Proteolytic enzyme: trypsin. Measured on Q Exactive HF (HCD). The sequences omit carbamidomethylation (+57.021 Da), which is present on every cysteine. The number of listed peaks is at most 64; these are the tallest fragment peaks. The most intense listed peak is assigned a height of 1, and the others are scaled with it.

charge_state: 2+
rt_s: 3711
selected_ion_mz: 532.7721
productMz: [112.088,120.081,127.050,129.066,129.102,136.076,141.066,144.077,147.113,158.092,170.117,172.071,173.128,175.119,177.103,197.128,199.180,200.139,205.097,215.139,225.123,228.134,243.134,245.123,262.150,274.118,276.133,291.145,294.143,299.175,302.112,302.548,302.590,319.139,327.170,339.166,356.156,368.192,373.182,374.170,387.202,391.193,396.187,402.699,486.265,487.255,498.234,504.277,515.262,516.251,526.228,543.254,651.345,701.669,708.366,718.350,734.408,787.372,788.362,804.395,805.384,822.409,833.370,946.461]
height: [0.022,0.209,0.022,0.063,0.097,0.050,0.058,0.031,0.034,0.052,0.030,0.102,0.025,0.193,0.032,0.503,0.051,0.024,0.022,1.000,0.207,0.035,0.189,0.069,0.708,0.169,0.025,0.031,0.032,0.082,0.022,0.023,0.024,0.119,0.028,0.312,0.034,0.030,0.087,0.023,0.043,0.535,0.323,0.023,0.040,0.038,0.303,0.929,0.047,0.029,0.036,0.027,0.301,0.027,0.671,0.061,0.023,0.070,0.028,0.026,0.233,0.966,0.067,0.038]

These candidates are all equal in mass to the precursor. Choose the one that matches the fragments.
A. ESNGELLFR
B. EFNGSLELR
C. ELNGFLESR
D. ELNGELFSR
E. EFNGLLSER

ELNGFLESR, candidate C. A count of matched b and y ions gives 2 for A, 1 for B, 8 for C, 6 for D and 3 for E.

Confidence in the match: 99%
Annotated peaks: {"175.119": "y1", "262.150": "y2", "391.193": "y3", "504.277": "y4", "651.345": "y5", "708.366": "y6", "822.409": "y7", "243.134": "b2", "158.092": "y1-NH3", "245.123": "y2-NH3", "373.182": "y3-H2O", "374.170": "y3-NH3", "486.265": "y4-H2O", "487.255": "y4-NH3", "804.395": "y7-H2O", "805.384": "y7-NH3", "402.699": "y7-H2O(2+)", "225.123": "b2-H2O", "339.166": "b3-H2O", "396.187": "b4-H2O", "543.254": "b5-H2O", "215.139": "a2", "144.077": "internal NG-CO", "172.071": "internal NG", "177.103": "internal GF-CO", "200.139": "internal LN-CO", "205.097": "internal GF", "228.134": "internal LN", "319.139": "internal NGF", "112.088": "Imm-R-NH3", "120.081": "Imm-F"}